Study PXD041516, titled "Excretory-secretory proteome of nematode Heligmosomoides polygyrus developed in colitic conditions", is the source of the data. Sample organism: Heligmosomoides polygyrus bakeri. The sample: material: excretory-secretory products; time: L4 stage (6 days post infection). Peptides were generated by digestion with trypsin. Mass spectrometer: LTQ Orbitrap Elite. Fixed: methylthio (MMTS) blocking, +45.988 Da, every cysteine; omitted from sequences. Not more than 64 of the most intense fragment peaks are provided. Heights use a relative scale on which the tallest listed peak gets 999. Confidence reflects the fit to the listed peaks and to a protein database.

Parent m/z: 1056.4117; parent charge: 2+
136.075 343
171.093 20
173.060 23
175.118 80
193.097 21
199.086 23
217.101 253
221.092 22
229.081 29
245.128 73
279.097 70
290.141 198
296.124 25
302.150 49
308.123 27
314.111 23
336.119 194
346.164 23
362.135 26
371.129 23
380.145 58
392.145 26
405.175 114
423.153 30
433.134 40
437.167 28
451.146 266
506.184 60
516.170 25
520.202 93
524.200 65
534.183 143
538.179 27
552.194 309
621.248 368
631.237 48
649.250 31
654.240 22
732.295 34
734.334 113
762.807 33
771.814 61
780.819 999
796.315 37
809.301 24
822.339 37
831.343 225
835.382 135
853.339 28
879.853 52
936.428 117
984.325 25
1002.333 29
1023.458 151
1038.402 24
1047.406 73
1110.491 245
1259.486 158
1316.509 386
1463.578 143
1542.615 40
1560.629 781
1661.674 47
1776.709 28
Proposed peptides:
1) DGYDTPFGCSSTTITDDDR 0.99
Mods: only the fixed ones
Precursor mass error: -0.3 ppm
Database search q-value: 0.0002
Neutral mass: 2110.809 Da
Cleavage: one end was not made by the enzyme
Residues the ladder does not order: D1-Y3
Peaks accounted for:
* 136.075 = immonium Y
* 175.118 = y1
* 193.097 = int. GY-CO
* 221.092 = int. GY
* 245.128 = int. PF
* 279.097 = int. YD
* 302.150 = int. PFG
* 308.123 = a3
* 336.119 = b3
* 362.135 = int. YDT-H2O
* 380.145 = int. YDT
* 405.175 = y3
* 423.153 = a4
* 433.134 = b4-H2O
* 437.167 = int. GYDT
* 451.146 = b4
* 520.202 = y4
* 524.200 = a5
* 534.183 = b5-H2O
* 538.179 = int. PFGCS
* 552.194 = b5
* 621.248 = y5
* 631.237 = b6-H2O
* 649.250 = b6
* 732.295 = y13++
* 734.334 = y6
* 771.814 = y14-H2O++
* 780.819 = y14++
* 796.315 = b7
* 822.339 = y15-H2O++
* 831.343 = y15++
* 835.382 = y7
* 853.339 = b8
* 879.853 = y16-H2O++
* 936.428 = y8
* 984.325 = b9-H2O
* 1002.333 = b9
* 1023.458 = y9
* 1047.406 = prec-H2O++
* 1110.491 = y10
* 1259.486 = y11
* 1316.509 = y12
* 1463.578 = y13
* 1542.615 = y14-H2O
* 1560.629 = y14
* 1661.674 = y15
* 1776.709 = y16